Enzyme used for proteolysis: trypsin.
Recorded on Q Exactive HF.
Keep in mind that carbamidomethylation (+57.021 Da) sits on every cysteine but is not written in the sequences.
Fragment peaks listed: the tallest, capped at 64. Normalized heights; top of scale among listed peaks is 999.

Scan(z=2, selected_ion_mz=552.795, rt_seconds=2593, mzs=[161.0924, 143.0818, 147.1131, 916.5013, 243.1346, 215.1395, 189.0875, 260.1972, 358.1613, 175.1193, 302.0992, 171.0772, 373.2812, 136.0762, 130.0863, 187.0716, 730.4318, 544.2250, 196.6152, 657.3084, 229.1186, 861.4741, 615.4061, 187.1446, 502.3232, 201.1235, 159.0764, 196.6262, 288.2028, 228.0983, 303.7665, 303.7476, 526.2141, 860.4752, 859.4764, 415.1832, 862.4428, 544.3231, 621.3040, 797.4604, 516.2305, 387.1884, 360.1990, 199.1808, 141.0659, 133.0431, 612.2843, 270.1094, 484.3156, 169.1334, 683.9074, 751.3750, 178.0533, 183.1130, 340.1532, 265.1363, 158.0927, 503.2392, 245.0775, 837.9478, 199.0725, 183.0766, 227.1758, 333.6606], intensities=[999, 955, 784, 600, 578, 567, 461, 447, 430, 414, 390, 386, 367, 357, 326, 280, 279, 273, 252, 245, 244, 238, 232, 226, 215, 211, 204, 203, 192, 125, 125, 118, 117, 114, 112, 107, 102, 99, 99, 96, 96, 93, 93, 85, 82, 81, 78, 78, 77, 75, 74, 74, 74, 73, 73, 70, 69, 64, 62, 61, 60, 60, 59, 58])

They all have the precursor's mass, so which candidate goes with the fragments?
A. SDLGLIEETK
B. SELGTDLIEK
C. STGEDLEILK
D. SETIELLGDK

C fits best.

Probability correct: 99%
Identified fragments:
* 130.0863 = y1-NH3
* 147.1131 = y1
* 161.0924 = a2
* 171.0772 = b2-H2O
* 189.0875 = b2
* 228.0983 = b3-H2O
* 260.1972 = y2
* 302.0992 = internal GED
* 340.1532 = internal EDL-H2O
* 358.1613 = internal EDL
* 373.2812 = y3
* 415.1832 = internal GEDL
* 484.3156 = y4-H2O
* 502.3232 = y4
* 615.4061 = y5
* 730.4318 = y6
* 859.4764 = y7
* 860.4752 = y7 13C
* 916.5013 = y8